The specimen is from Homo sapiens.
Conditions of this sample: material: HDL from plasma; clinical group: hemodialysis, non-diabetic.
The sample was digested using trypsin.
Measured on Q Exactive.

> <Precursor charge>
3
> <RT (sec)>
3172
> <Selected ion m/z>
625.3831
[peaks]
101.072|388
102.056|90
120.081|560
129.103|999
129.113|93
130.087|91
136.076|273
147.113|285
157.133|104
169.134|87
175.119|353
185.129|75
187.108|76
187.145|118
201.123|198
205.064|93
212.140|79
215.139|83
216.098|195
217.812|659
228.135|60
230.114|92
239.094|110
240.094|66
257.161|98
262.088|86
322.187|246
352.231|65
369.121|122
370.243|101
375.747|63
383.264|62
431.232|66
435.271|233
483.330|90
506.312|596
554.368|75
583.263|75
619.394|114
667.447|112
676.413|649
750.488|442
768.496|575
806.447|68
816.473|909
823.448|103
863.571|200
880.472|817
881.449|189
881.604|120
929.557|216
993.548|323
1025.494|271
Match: (cam)-AKLIALTLLGM(ox)GLALFR
Match probability: 50%
Lower-ranked matches: AK(cam)LIALTLLGM(ox)GLALFR, 20%; another sequence or form, 30%
The site of the modification is ambiguous.
Identified fragments, taking the likeliest candidate:
  175.119 y1
  322.187 y2
  435.271 y3
  506.312 y4
  619.394 y5
  676.413 y6
  823.448 y7
  880.472 y8
  993.548 y9
  257.161 b2
  370.243 b3
  483.330 b4
  554.368 b5
  667.447 b6
  768.496 b7
  816.473 y8-CH4SO
  929.557 y9-CH4SO
  120.081 b2-H2O^2
  352.231 b3-H2O
  750.488 b7-H2O
  375.747 b7-H2O^2
  863.571 b8-H2O
  101.072 a1
  157.133 internal IA-CO
  185.129 internal IA
  187.145 internal LT-CO
  205.064 internal GM(ox)
  215.139 internal LT
  262.088 internal GM(ox)G
  431.232 internal LLGM(ox)
  129.113 imm(R)